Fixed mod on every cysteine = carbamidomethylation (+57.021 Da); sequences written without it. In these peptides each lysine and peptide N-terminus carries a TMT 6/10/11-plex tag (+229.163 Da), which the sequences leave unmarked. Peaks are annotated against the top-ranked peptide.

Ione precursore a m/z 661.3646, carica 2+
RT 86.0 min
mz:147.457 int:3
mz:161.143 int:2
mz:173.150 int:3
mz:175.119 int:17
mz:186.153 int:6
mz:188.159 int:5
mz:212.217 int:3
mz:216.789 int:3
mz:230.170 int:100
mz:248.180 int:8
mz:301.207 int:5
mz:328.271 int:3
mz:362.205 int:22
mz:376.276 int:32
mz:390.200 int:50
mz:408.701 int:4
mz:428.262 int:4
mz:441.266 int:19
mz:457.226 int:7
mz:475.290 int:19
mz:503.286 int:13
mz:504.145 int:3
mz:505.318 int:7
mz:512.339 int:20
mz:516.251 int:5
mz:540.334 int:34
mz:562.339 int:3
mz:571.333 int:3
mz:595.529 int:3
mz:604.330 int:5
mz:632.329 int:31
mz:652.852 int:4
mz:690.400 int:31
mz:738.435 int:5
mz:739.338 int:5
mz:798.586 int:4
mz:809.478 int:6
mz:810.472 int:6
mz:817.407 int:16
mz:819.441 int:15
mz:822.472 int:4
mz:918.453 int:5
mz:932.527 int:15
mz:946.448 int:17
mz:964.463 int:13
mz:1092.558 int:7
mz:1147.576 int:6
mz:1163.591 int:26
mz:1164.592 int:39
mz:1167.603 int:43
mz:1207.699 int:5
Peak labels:
m/z 230.170: intact tag
m/z 390.200: b1
m/z 376.276: y1
m/z 690.400: y4
m/z 632.329: b3
m/z 362.205: a1
m/z 475.290: a2
m/z 946.448: b6
m/z 817.407: b5
m/z 932.527: y6
m/z 819.441: y5
m/z 503.286: b2
m/z 505.318: y2
m/z 918.453: a6
m/z 604.330: a3
m/z 652.852: precursor-17^2
Call: CIEGQEK
P(correct): 0.98
Mods: only the fixed ones | Bonds covered: 5 of 6 | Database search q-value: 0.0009 | Protein match: Coagulation factor XIII B chain (F13B, P05160) | Location: 327-333 | Organism: Homo sapiens

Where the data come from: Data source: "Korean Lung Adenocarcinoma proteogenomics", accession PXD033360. Origin (species): Homo sapiens. Experimental condition: material: lung tissue; clinical group: never-smoker lung adenocarcinoma without EGFR or ALK alteration; extract: tryptic peptides, high-pH reversed-phase fraction, global proteome; fraction: 5. The proteins were cleaved with trypsin. Fragment spectra were generated by HCD and measured on Q Exactive.